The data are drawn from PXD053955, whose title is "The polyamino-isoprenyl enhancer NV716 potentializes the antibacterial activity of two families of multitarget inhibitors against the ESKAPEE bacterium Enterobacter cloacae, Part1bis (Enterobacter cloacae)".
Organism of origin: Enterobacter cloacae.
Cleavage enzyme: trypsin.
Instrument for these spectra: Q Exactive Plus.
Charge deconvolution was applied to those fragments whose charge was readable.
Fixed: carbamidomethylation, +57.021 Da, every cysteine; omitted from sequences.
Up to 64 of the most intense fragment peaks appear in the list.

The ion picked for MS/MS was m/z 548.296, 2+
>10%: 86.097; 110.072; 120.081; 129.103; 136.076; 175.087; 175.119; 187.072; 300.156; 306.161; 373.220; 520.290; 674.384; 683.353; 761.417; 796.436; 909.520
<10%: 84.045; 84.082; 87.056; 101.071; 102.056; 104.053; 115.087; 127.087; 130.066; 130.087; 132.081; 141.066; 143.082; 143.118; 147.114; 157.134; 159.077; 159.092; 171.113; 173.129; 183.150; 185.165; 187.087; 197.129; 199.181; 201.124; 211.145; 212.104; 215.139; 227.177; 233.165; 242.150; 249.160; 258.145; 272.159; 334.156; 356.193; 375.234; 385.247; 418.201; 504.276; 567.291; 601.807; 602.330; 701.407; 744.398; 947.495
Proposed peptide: GELLYFPTR
Reliability: 50%
Could also be: GELIYFPTR, 50%
Precursor neutral mass: 1094.577 Da
Peaks accounted for for the leading candidate: [(86.097, "immonium L/I"), (683.353, "y5"), (120.081, "immonium F"), (796.436, "y6"), (520.290, "y4"), (300.156, "b3"), (187.072, "b2"), (136.076, "immonium Y"), (175.119, "y1"), (373.220, "y3"), (909.520, "y7"), (159.077, "a2"), (199.181, "internal LL-CO"), (356.193, "y3-NH3"), (84.045, "immonium E-H2O"), (102.056, "immonium E"), (272.159, "a3"), (227.177, "internal LL")]